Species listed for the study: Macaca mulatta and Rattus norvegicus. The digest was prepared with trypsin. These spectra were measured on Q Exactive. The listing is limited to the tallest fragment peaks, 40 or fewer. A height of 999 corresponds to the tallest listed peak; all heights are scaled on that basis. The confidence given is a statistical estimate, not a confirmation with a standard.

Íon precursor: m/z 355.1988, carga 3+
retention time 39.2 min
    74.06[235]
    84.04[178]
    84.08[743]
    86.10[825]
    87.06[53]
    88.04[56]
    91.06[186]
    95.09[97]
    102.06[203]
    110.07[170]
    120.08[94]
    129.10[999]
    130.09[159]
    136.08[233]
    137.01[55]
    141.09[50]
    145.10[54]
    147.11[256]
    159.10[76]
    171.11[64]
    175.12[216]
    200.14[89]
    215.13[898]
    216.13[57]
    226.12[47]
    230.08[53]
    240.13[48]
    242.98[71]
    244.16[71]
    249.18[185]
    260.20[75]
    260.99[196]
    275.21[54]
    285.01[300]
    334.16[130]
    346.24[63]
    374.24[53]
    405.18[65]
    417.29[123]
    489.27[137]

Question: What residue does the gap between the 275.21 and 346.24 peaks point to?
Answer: Taking the difference yields 71.03, in agreement with alanine (A), residue mass 71.04.

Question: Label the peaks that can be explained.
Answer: 129.10 y(1)-H2O, 86.10 imm L/I, 84.08 imm K-NH3, 147.11 y(1), 74.06 y(1)++, 102.06 imm E, 84.04 imm E-H2O, 130.09 y(1)-NH3, 417.29 y(4), 405.18 b(3), 346.24 y(3), 275.21 y(2)

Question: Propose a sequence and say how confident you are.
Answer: M(+15.99)KELEAAKK - 85% or SKIGSTDNIK at M+1 - 5%